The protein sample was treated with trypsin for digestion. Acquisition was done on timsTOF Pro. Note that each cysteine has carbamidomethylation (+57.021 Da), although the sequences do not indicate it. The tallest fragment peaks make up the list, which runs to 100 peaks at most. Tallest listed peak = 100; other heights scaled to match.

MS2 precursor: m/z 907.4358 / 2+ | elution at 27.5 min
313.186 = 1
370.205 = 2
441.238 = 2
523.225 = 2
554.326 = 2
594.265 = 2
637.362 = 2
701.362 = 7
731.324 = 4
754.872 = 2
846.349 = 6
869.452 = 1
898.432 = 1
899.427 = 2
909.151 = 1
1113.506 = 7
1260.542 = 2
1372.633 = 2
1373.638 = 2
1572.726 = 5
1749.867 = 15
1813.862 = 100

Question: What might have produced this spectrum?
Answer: LQQALM(ox)PAVDHATCSR
Reliability: very high, 99%

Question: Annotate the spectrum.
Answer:
* 313.186 = internal-QAL
* 370.205 = b_3
* 441.238 = b_4
* 523.225 = y_4
* 554.326 = b_5
* 594.265 = y_5
* 637.362 = b_6-CH4SO
* 701.362 = b_6
* 731.324 = y_6
* 846.349 = y_7
* 869.452 = b_8
* 898.432 = prec-H2O^2
* 1113.506 = y_10
* 1260.542 = y_11
* 1373.638 = y_12
* 1572.726 = y_14
* 1813.862 = prec

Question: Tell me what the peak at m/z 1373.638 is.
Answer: mz=1373.638; ion=y_12; description=the last 12 residues (LMPAVDHATCSR), charge 1+

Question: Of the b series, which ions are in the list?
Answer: b3, b4, b5, b6 and b8.